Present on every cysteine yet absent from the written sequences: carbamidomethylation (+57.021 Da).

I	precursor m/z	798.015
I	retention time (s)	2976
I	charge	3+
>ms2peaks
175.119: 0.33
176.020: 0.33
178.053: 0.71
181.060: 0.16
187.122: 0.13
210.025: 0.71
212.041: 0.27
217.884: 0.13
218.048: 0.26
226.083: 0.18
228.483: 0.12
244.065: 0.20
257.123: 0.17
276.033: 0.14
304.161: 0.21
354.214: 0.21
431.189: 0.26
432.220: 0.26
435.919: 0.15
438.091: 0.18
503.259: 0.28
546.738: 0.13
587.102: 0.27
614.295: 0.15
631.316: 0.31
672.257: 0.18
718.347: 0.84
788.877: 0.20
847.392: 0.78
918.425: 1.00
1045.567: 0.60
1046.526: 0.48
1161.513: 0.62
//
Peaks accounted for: [(175.119, "y_1"), (304.161, "y_2"), (432.220, "y_3"), (503.259, "y_4"), (631.316, "y_5"), (718.347, "y_6"), (847.392, "y_7"), (918.425, "y_8"), (1161.513, "y_10"), (431.189, "b_4"), (614.295, "y_5-NH3"), (672.257, "b_7-H2O"), (257.123, "QQ internal")]
ID: SSQQSGDVAENQDQAESQAQER
Assignment confidence: 0.90
From protein: GH11711p (CG17093, Q9VKT1); Residues: 286-307; Taxon: Drosophila melanogaster; Order taken from the database: S1-Q4, S5-Q12, D13-Q14

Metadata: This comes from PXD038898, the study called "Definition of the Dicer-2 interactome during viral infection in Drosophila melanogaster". Species of origin: Drosophila melanogaster. The study maps in vivo protein partners of Dicer-2 in adult fruit flies by anti-GFP immunoprecipitation and mass spectrometry. Dicer-2 null flies complemented with wild-type, helicase-mutant or RNase III-mutant GFP::Dicer-2 were compared with control lines (wild-type and GFP-expressing) after mock (TRIS) or Drosophila C virus injection, in triplicate. Sample conditions: material: whole adult flies; extract: anti-GFP immunoprecipitate. Proteins were subjected to digestion with trypsin. Acquired on Q Exactive.